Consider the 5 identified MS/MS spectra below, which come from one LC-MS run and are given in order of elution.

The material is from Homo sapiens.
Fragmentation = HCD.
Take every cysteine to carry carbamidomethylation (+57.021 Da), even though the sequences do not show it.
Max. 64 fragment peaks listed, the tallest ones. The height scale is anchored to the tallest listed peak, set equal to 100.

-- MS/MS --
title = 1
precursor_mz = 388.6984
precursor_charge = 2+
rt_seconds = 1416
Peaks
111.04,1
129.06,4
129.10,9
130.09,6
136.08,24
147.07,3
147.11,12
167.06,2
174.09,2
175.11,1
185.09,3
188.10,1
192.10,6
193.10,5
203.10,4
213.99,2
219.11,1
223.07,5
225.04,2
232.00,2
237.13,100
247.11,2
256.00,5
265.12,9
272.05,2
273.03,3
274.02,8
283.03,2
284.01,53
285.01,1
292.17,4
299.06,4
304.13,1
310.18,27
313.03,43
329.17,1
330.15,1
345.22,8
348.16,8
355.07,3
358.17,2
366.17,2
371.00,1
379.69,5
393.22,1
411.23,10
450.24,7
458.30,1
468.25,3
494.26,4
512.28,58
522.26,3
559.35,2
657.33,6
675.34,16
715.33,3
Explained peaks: 147.11 y1, 310.18 y2, 411.23 y3, 512.28 y4, 675.34 y5, 265.12 b2, 366.17 b3, 129.10 y1-H2O, 130.09 y1-NH3, 292.17 y2-H2O, 393.22 y3-H2O, 494.26 y4-H2O, 657.33 y5-H2O, 329.17 y5-H2O^2, 247.11 b2-H2O, 348.16 b3-H2O, 237.13 a2, 379.69 precursor-H2O^2, 175.11 int(TT-CO), 185.09 int(TT-H2O), 203.10 int(TT), 136.08 imm Y
Possible sequences:
1) TYTTYK (near certain)
Chemical formula: C36H53N7O12
Bond coverage: 5 of 5
Neutral mass: 775.382 Da

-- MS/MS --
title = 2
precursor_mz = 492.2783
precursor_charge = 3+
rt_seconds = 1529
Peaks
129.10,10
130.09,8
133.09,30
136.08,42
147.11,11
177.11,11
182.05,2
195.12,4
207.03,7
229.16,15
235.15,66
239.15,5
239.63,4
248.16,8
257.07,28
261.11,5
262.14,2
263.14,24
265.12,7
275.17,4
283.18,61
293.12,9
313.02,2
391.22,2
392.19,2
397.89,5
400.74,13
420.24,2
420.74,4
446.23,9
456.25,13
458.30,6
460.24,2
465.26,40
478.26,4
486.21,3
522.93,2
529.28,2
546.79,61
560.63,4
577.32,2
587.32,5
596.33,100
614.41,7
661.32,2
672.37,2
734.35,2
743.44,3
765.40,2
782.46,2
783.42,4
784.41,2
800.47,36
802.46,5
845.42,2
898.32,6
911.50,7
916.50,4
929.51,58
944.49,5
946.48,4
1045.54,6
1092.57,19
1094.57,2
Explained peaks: 147.11 y1, 248.16 y2, 458.30 y4, 614.41 y5, 800.47 y7, 400.74 y7^2, 929.51 y8, 465.26 y8^2, 1092.57 y9, 546.79 y9^2, 596.33 y10^2, 397.89 y10^3, 129.10 y1-H2O, 130.09 y1-NH3, 782.46 y7-H2O, 911.50 y8-H2O, 456.25 y8-H2O^2, 587.32 y10-H2O^2, 235.15 int(VY-CO), 263.14 int(VY), 265.12 int(YE-CO), 293.12 int(YE), 392.19 int(VYE), 136.08 imm Y
Possible sequences:
1) (+42.01)-IKVYEGERPLTK (very likely)
Chemical formula: C67H111N17O20
Bond coverage: 8 of 11
Neutral mass: 1473.813 Da

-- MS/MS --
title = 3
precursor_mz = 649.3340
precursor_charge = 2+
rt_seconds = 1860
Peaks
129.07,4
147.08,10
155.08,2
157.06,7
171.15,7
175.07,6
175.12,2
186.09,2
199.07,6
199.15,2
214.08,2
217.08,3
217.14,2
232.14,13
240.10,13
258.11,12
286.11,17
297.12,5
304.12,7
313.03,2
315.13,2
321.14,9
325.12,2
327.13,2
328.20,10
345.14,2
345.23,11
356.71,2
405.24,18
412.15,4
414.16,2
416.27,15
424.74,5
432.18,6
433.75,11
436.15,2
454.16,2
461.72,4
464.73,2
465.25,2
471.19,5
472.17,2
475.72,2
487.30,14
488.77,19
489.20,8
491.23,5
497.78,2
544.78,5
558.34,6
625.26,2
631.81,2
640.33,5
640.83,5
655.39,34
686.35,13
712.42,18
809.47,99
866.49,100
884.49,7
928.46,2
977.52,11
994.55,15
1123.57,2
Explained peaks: 175.12 y1, 232.14 y2, 345.23 y3, 416.27 y4, 487.30 y5, 558.34 y6, 655.39 y7, 328.20 y7^2, 712.42 y8, 356.71 y8^2, 809.47 y9, 405.24 y9^2, 866.49 y10, 433.75 y10^2, 994.55 y11, 497.78 y11^2, 175.07 b2, 304.12 b3, 432.18 b4, 489.20 b5, 977.52 y11-NH3, 157.06 b2-H2O, 286.11 b3-H2O, 414.16 b4-H2O, 471.19 b5-H2O, 472.17 b5-NH3, 625.26 b7-H2O, 147.08 a2, 640.33 precursor-H2O^2, 155.08 int(GP), 186.09 int(QG), 199.07 int(SE-H2O), 217.08 int(SE), 240.10 int(EQ-H2O), 258.11 int(EQ), 297.12 int(EQG-H2O), 315.13 int(EQG), 327.13 int(SEQ-H2O), 345.14 int(SEQ), 465.25 int(PGPAAA), 640.83 precursor-H2O^2 M+1
Possible sequences:
1) SSEQGPGPAAALGR (near certain)
Chemical formula: C53H88N18O20
Bond coverage: 12 of 13
Neutral mass: 1296.653 Da

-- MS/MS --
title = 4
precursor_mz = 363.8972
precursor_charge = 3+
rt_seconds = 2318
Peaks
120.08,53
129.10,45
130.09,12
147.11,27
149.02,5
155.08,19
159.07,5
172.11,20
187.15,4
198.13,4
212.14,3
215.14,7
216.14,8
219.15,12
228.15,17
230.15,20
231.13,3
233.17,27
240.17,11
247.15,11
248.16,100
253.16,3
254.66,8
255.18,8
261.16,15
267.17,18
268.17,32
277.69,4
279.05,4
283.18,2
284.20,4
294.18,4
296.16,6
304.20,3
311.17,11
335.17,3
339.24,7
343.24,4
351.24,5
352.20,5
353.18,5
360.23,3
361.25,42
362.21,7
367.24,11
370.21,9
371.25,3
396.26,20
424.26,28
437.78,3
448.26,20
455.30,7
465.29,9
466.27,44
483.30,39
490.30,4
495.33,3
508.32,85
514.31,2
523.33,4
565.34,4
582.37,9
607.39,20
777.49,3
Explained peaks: 147.11 y1, 248.16 y2, 361.25 y3, 508.32 y4, 254.66 y4^2, 607.39 y5, 304.20 y5^2, 777.49 y7, 437.78 y8^2, 216.14 b2, 370.21 b4, 483.30 b5, 582.37 b6, 129.10 y1-H2O, 130.09 y1-NH3, 230.15 y2-H2O, 231.13 y2-NH3, 343.24 y3-H2O, 490.30 y4-H2O, 198.13 b2-H2O, 296.16 b3-NH3, 352.20 b4-H2O, 353.18 b4-NH3, 465.29 b5-H2O, 466.27 b5-NH3, 565.34 b6-NH3, 455.30 a5, 155.08 int(PG), 187.15 int(IT-CO), 215.14 int(IT), 219.15 int(VF-CO), 233.17 int(FI-CO), 247.15 int(VF), 261.16 int(FI), 268.17 int(PGI), 283.18 int(KPG), 360.23 int(IVF), 362.21 int(FIT), 367.24 int(PGIV), 396.26 int(KPGI), 514.31 int(PGIVF), 120.08 imm F
Possible sequences:
1) SKPGIVFITK (near certain)
Chemical formula: C52H88N12O13
Bond coverage: 8 of 9
Neutral mass: 1088.670 Da

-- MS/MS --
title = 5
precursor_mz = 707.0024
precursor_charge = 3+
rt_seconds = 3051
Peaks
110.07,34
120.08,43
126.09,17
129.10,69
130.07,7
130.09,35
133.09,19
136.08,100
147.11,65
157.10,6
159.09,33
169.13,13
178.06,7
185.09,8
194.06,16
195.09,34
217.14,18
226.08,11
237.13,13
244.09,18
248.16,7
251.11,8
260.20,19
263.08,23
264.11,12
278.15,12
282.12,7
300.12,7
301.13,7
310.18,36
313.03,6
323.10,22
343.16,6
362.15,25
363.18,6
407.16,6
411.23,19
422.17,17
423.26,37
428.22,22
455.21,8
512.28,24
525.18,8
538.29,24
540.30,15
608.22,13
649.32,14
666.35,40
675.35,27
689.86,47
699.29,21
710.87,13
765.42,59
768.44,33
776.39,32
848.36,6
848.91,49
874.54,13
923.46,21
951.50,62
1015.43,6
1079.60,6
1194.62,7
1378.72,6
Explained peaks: 147.11 y1, 260.20 y2, 423.26 y3, 538.29 y4, 666.35 y5, 765.42 y6, 951.50 y7, 1079.60 y8, 540.30 y8^2, 1194.62 y9, 1378.72 y11, 689.86 y11^2, 129.10 y1-H2O, 130.09 y1-NH3, 649.32 y5-NH3, 362.15 b6-H2O^2, 157.10 int(PS-CO), 185.09 int(PS), 244.09 int(QD), 300.12 int(PSD), 343.16 int(VQD), 407.16 int(QDY), 428.22 int(PSDK), 110.07 imm H, 136.08 imm Y, 159.09 imm W
Possible sequences:
1) (+42.01)-HSVCTNPSDKWVQDYIK (very likely)
Chemical formula: C93H139N25O30S
Bond coverage: 10 of 16
Neutral mass: 2117.985 Da